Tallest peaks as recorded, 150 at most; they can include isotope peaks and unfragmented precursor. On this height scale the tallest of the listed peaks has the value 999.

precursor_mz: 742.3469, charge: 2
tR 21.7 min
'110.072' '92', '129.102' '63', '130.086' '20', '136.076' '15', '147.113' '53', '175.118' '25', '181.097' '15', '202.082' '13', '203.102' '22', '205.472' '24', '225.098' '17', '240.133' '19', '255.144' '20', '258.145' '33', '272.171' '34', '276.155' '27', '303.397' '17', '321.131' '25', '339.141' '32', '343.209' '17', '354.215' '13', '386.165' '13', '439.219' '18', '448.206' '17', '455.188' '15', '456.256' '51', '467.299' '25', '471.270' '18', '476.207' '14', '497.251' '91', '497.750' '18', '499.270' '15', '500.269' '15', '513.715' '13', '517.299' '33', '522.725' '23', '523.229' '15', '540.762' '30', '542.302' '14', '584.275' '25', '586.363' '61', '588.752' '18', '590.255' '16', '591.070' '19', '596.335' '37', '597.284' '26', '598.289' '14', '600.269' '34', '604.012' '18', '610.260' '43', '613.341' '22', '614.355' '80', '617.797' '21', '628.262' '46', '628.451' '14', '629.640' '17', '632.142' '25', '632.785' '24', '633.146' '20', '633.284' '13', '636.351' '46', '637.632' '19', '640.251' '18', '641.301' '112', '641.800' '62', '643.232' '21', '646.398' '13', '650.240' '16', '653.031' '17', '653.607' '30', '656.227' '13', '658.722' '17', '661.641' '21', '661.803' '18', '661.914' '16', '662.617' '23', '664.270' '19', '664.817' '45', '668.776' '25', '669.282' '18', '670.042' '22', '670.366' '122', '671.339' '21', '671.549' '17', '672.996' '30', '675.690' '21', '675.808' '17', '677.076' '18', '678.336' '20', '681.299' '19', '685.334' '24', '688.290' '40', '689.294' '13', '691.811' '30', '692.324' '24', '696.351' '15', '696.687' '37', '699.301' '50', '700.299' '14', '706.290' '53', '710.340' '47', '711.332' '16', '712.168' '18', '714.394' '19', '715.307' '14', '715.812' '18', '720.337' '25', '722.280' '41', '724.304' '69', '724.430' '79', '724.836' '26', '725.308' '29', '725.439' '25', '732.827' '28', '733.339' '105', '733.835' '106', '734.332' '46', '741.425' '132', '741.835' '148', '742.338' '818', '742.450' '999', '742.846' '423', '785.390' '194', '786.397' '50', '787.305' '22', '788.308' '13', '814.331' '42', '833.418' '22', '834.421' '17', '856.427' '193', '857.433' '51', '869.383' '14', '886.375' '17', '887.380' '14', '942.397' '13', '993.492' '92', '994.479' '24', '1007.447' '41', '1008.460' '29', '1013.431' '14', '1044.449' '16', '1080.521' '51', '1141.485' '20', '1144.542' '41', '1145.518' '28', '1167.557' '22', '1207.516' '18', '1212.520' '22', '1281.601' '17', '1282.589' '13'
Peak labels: 175.118 -> y1 | 272.171 -> y2 | 343.209 -> y3 | 471.270 -> y4 | 542.302 -> y5 | 613.341 -> y6 | 670.366 -> y7 | 785.390 -> y8 | 856.427 -> y9 | 993.492 -> y10 | 497.251 -> y10++ | 1080.521 -> y11 | 540.762 -> y11++ | 1167.557 -> y12 | 584.275 -> y12++ | 1281.601 -> y13 | 641.301 -> y13++ | 203.102 -> b2 | 628.262 -> b6 | 699.301 -> b7 | 814.331 -> b8 | 942.397 -> b10 | 1013.431 -> b11 | 1141.485 -> b12 | 1212.520 -> b13 | 255.144 -> y2-NH3 | 632.785 -> y13-NH3++ | 386.165 -> b4-H2O | 610.260 -> b6-H2O | 681.299 -> b7-H2O | 600.269 -> a6 | 733.339 -> precursor-H2O++ | 733.835 -> precursor-NH3++ | 202.082 -> NS internal | 225.098 -> SH internal | 110.072 -> immonium H | 497.750 -> y10++ isotope | 633.284 -> y13-NH3++ isotope | 641.800 -> y13++ isotope | 700.299 -> b7 isotope | 734.332 -> precursor-NH3++ isotope | 786.397 -> y8 isotope | 857.433 -> y9 isotope
Potential peptides:
1. TTNSSHAN[Deamidated]GAAQAPR	99%
Modified residues: deamidation on N8; Elemental formula: C58H94N22O24; Theoretical neutral mass: 1482.6811 Da; Precursor error: -1.3 ppm; Intensity explained: 29%; Neutral mass: 1482.679 Da; Order taken from the database: none

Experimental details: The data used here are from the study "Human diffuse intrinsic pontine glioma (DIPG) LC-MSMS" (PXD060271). Organism(s): Homo sapiens. Sample conditions: material: cells; extract: anti-Flag immunoprecipitation. Proteolysis was carried out with trypsin. Acquired on Q Exactive HF with HCD.